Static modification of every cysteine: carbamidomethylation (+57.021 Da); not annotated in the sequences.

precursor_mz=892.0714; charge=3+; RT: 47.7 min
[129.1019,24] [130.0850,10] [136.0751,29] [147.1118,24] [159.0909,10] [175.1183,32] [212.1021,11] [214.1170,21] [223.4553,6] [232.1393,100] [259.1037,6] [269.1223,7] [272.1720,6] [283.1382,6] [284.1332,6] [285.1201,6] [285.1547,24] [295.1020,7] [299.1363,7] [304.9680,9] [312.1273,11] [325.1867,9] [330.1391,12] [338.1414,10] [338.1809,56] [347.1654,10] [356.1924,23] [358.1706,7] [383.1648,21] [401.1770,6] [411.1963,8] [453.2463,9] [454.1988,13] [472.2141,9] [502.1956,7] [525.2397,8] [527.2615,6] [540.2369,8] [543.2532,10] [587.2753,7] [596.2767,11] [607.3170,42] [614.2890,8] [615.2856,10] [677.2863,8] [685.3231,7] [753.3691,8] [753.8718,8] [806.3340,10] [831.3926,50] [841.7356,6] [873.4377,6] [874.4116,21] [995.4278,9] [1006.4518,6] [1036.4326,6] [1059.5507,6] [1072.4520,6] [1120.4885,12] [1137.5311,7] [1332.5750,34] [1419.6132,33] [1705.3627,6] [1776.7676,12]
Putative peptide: GGGSAAAAAAAAASGGGVSPDNSIEHSDYR - 99%
Backbone bonds with an ion: 16 of 29
Measured neutral mass: 2673.192 Da
Residues whose order the peaks leave open: G1-S4, S14-V18, P20-D21, S23-I24, E25-H26, S27-D28
Matched peaks: {"175.1183": "y1", "338.1809": "y2", "540.2369": "y4", "806.3340": "y6", "1006.4518": "y8", "1120.4885": "y9", "1332.5750": "y11", "1419.6132": "y12", "1776.7676": "y17", "1137.5311": "y24++", "259.1037": "b4", "330.1391": "b5", "401.1770": "b6", "472.2141": "b7", "543.2532": "b8", "614.2890": "b9", "685.3231": "b10", "312.1273": "b5-H2O", "383.1648": "b6-H2O", "454.1988": "b7-H2O", "525.2397": "b8-H2O", "596.2767": "b9-H2O", "214.1170": "int(AAA)", "285.1547": "int(AAAA)", "136.0751": "Imm-Y"}

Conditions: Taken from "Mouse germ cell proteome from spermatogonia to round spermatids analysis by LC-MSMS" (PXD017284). Species sampled: Mus musculus. The protein sample was treated with trypsin for digestion. Fragmentation by HCD; spectra measured on Q Exactive HF.